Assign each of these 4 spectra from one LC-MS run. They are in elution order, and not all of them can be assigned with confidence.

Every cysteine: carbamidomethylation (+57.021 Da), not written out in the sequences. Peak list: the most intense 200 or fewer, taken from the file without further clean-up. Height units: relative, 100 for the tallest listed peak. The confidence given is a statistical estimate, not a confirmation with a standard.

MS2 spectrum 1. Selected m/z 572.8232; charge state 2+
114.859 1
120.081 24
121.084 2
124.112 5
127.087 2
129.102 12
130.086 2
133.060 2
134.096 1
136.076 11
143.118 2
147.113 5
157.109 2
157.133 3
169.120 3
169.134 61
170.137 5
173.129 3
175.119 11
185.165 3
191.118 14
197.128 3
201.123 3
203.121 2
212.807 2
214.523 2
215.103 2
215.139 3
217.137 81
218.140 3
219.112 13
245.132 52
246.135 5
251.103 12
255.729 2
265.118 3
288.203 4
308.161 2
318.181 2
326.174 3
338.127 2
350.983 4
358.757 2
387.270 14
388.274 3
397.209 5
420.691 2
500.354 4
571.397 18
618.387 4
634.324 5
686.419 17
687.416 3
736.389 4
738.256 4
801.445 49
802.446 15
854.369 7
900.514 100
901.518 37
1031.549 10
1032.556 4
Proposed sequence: IMVDDAIVIR (prob. 0.99)
Protein match: Autophagy-related protein 2 homolog B (ATG2B, Q96BY7)
Observed mass: 1143.632 Da
Order taken from the database: D5-A6
Ions assigned: 157.109 (y1-H2O), 175.119 (y1), 215.103 (int VD), 217.137 (a2), 218.140 (a2 13C), 245.132 (b2), 246.135 (b2 13C), 288.203 (y2), 387.270 (y3), 388.274 (y3 13C), 500.354 (y4), 686.419 (y6), 801.445 (y7), 802.446 (y7 13C), 900.514 (y8), 901.518 (y8 13C), 1031.549 (y9), 1032.556 (y9 13C)

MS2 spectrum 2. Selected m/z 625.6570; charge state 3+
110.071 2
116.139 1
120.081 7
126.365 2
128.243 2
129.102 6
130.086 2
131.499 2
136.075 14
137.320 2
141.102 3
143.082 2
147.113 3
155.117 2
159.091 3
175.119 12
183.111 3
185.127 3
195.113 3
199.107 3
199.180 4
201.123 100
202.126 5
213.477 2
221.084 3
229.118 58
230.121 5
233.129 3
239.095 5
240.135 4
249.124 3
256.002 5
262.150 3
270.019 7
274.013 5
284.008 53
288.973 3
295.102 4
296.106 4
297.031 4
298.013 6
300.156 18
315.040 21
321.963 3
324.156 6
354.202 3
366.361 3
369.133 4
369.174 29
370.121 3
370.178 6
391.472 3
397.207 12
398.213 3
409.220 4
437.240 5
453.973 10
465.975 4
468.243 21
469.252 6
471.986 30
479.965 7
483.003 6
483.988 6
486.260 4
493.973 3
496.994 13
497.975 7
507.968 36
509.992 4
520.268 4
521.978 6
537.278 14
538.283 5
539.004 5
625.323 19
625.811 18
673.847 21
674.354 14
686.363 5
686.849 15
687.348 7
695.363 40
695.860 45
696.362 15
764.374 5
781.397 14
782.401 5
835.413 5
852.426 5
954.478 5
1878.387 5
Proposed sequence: DLASVPPELTASRQ[Deamidated]SFR (prob. 0.80) / DLASVPPELTASR[Deamidated]QSFR (prob. 0.05)
Same sequence; the site is what is uncertain.
Protein match: Segment polarity protein dishevelled homolog DVL-3 (DVL3, Q92997)
Observed mass: 1873.949 Da
Ions assigned (top candidate): 120.081 (Imm-F), 175.119 (y1), 185.127 (int LA), 195.113 (int PP), 201.123 (a2), 202.126 (a2 13C), 229.118 (b2), 230.121 (b2 13C), 300.156 (b3), 324.156 (int PPE), 369.174 (b4-H2O), 370.178 (b4-H2O 13C), 409.220 (y3), 437.240 (int PPEL), 468.243 (b5-H2O), 486.260 (b5), 686.363 (y12-H2O++), 686.849 (y12-NH3++), 687.348 (y12-NH3++ 13C), 695.363 (y12++), 695.860 (y12++ 13C), 696.362 (y12++ 13C2), 764.374 (y6-NH3), 781.397 (y6), 782.401 (y6 13C), 835.413 (y7-NH3), 852.426 (y7)

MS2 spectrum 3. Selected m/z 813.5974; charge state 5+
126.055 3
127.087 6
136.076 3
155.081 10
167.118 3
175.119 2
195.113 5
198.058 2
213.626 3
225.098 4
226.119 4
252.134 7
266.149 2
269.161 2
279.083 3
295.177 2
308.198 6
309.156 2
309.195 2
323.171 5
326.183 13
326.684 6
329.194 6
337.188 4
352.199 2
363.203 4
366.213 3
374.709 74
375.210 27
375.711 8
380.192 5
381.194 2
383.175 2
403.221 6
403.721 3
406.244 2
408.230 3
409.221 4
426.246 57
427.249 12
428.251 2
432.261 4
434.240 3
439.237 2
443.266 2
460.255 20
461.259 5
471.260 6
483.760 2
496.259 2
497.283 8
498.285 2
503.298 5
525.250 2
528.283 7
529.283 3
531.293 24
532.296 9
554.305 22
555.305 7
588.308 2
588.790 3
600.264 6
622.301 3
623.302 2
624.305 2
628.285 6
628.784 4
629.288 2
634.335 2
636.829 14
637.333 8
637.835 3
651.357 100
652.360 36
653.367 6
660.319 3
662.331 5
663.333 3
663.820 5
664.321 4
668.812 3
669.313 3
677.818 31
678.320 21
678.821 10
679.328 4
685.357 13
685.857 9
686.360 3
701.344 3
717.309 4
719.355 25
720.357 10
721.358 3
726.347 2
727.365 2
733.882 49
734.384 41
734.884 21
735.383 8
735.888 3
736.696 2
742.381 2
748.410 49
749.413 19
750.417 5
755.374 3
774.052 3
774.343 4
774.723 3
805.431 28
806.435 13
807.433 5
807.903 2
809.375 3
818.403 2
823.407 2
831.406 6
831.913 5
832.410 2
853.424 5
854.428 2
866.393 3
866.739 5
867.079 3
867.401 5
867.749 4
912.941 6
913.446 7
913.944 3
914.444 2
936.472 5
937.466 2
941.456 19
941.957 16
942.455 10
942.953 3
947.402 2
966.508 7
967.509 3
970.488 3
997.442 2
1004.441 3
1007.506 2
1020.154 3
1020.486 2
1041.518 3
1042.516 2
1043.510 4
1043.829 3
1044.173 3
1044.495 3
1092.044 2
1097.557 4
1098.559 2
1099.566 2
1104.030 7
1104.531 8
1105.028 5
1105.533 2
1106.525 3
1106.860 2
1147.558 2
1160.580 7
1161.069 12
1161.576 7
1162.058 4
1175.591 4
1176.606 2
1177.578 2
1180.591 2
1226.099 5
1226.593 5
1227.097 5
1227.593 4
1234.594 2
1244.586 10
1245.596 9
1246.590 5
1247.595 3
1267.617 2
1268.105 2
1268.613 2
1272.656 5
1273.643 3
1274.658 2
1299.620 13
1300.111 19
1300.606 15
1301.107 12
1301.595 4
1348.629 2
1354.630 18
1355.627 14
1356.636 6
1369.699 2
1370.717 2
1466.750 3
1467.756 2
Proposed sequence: SHHTHPSYGPPGVPPLYGPPMLMM[Oxidation]PPPPAAMGPPGAPPGR (prob. 0.80) / SHHTHPSYGPPGVPPLYGPPMLM[Oxidation]MPPPPAAMGPPGAPPGR (prob. 0.20)
Same sequence; the site is what is uncertain.
Protein match: Segment polarity protein dishevelled homolog DVL-3 (DVL3, Q92997)
Observed mass: 4062.951 Da
Ions assigned (top candidate): 127.087 (int GP-CO), 136.076 (Imm-Y), 155.081 (int GP), 167.118 (int PP-CO), 175.119 (y1), 195.113 (int PP), 213.626 (y4++), 225.098 (b2), 226.119 (int PGA), 252.134 (int GPP), 266.149 (int PPA), 279.083 (int MM[Oxidation]), 308.198 (int PPL), 309.156 (int GPPG), 323.171 (int PPGA), 326.183 (y7++), 326.684 (y7++ 13C), 329.194 (y3), 337.188 (int PPAA), 363.203 (int PPPA), 374.709 (y8++), 375.210 (y8++ 13C), 375.711 (y8++ 13C2), 383.175 (int GPPM), 403.221 (y9++), 403.721 (y9++ 13C), 409.221 (y4-NH3), 426.246 (y4), 427.249 (y4 13C), 428.251 (y4 13C2), 434.240 (int PPPAA), 439.237 (int PPML), 460.255 (int PPPPA), 461.259 (int PPPPA 13C), 471.260 (int PPLY), 497.283 (y5), 498.285 (y5 13C), 525.250 (int PPAAMG), 528.283 (int PPLYG), 529.283 (int PPLYG 13C), 531.293 (int PPPPAA), 532.296 (int PPPPAA 13C), 554.305 (y6), 555.305 (y6 13C), 588.308 (y13++), 600.264 (b5), 628.285 (b12++), 628.784 (b12++ 13C), 629.288 (b12++ 13C2), 634.335 (y7-NH3), 636.829 (y14++), 637.333 (y14++ 13C), 637.835 (y14++ 13C2), 651.357 (y7), 652.360 (y7 13C), 653.367 (y7 13C2), 660.319 (b19+++), 668.812 (b13-H2O++), 669.313 (b13-H2O++ 13C), 677.818 (b13++), 678.320 (b13++ 13C), 678.821 (b13++ 13C2), 679.328 (b13++ 13C3), 685.357 (y15++), 685.857 (y15++ 13C), 686.360 (y15++ 13C2), 717.309 (int PPMLMM[Oxidation]), 726.347 (b14++), 733.882 (y16++), 734.384 (y16++ 13C), 734.884 (y16++ 13C2), 735.383 (y16++ 13C3), 748.410 (y8), 749.413 (y8 13C), 750.417 (y8 13C2), 774.052 (b22+++), 805.431 (y9), 806.435 (y9 13C), 807.433 (y9 13C2), 831.406 (b16++), 831.913 (b16++ 13C), 832.410 (b16++ 13C2), 866.739 (b24+++), 867.079 (b24+++ 13C), 912.941 (b17++), 913.446 (b17++ 13C), 913.944 (b17++ 13C2), 914.444 (b17++ 13C3), 936.472 (y10), 941.456 (b18++), 941.957 (b18++ 13C), 942.455 (b18++ 13C2), 942.953 (b18++ 13C3), 947.402 (b8), 1004.441 (b9), 1007.506 (y11), 1043.510 (y21++), 1092.044 (y22++), 1104.030 (b21++), 1104.531 (b21++ 13C), 1105.028 (b21++ 13C2), 1105.533 (b21++ 13C3), 1160.580 (b22++), 1175.591 (y13), 1226.099 (b23++), 1226.593 (b23++ 13C), 1227.097 (b23++ 13C2), 1227.593 (b23++ 13C3), 1272.656 (y14), 1299.620 (b24++), 1300.111 (b24++ 13C), 1300.606 (b24++ 13C2), 1301.107 (b24++ 13C3), 1354.630 (b13), 1355.627 (b13 13C), 1356.636 (b13 13C2), 1369.699 (y15), 1466.750 (y16), 1467.756 (y16 13C)

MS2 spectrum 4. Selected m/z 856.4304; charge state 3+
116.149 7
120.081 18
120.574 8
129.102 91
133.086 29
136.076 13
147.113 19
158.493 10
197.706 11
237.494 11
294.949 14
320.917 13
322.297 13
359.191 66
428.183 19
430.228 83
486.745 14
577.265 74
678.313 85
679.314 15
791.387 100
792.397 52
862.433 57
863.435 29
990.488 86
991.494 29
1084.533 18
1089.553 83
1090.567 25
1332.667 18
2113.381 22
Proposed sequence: DDSKPPYSYAQLIVQAITM[Oxidation]APDK (prob. 0.90)
Protein match: Forkhead box protein K2 (FOXK2, Q01167)
Observed mass: 2566.269 Da
Order taken from the database: D1-I13, P21-D22
Ions assigned: 129.102 (y1-H2O), 136.076 (Imm-Y), 147.113 (y1), 359.191 (y3), 428.183 (b4-H2O), 430.228 (y4), 486.745 (y9-H2O++), 577.265 (y5), 678.313 (y6), 679.314 (y6 13C), 791.387 (y7), 792.397 (y7 13C), 862.433 (y8), 863.435 (y8 13C), 990.488 (y9), 991.494 (y9 13C), 1089.553 (y10)

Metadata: Species: Homo sapiens. Digestion was done with trypsin. MS/MS fragmentation: HCD.